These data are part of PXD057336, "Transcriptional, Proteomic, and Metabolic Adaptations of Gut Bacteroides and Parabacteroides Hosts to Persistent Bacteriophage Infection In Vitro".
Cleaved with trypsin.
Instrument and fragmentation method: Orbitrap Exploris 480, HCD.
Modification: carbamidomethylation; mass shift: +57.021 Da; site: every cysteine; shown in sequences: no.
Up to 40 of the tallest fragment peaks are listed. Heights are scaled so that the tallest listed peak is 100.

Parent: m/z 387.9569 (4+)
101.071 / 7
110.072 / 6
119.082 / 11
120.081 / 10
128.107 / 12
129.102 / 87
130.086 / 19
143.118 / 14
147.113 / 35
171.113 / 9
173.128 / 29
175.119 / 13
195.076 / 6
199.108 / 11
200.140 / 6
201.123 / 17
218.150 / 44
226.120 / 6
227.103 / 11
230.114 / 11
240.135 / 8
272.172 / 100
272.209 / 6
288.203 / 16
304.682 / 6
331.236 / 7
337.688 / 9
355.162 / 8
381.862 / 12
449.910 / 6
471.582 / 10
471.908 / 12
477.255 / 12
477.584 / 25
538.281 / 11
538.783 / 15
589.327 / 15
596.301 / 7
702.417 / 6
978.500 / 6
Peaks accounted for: 101.07 [Imm-Q], 129.10 [y1-H2O], 130.09 [y1-NH3], 147.11 [y1], 200.14 [y2-H2O], 201.12 [y2-NH3], 218.15 [y2], 230.11 [b2], 331.24 [y3], 538.78 [y10++], 589.33 [y6], 596.30 [y11++], 702.42 [y7]
First choice: TQKDMDKLSNGLAK - very high
Modified residues: none; Chemical formula: C64H113N19O23S; Theoretical neutral mass: 1547.7977 Da; Mass error: +0.5 ppm; Share of listed intensity explained: 42%; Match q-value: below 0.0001; Measured neutral mass: 1547.798 Da; Order not fixed by the main ion series: T1-Q2, M5-K7, S9-G11